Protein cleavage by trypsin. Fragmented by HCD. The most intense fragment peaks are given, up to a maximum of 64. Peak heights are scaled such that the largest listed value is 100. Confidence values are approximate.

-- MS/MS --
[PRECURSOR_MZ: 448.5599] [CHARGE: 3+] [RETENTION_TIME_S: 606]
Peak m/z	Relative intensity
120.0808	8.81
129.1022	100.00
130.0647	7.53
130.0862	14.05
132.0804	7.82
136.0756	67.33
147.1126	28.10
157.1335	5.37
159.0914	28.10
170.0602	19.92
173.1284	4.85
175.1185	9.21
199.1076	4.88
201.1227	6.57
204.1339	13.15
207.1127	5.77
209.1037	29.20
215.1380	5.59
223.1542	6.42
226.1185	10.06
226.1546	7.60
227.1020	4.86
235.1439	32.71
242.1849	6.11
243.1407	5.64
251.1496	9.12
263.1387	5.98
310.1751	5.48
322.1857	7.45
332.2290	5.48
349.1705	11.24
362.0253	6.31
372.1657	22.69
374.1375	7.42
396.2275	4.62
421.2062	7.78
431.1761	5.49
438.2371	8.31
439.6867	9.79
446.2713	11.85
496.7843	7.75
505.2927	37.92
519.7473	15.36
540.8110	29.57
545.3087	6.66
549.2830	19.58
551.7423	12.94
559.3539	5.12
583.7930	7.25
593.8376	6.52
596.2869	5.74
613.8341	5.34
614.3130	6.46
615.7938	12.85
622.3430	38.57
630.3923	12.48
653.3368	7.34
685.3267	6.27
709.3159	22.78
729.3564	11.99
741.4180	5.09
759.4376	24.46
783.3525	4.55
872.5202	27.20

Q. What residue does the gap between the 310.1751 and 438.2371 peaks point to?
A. With a residue mass of 128.0586, glutamine (Q) matches the gap of 128.0620.

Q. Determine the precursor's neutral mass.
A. 1342.658 Da, i.e. (m/z − 1.00728) × 3.

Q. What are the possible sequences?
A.
- LKPEM(+15.99)YQQYK	0.99

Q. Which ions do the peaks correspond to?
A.
129.1022: y1-H2O
136.0756: Imm-Y
147.1126: y1
519.7473: y8-CH4SO²⁺
130.0862: y1-NH3
551.7423: y8²⁺
615.7938: y9²⁺
729.3564: y5
438.2371: y3
421.2062: y3-NH3
583.7930: y9-CH4SO²⁺
242.1849: b2
310.1751: y2
Probable second peptide in the scan: VYAHIEAINKGK [z=3] - y2 204.1339, b2 263.1387, y3 332.2290, y4 446.2713, y5 559.3539, y6 630.3923, y7 759.4376, y8 872.5202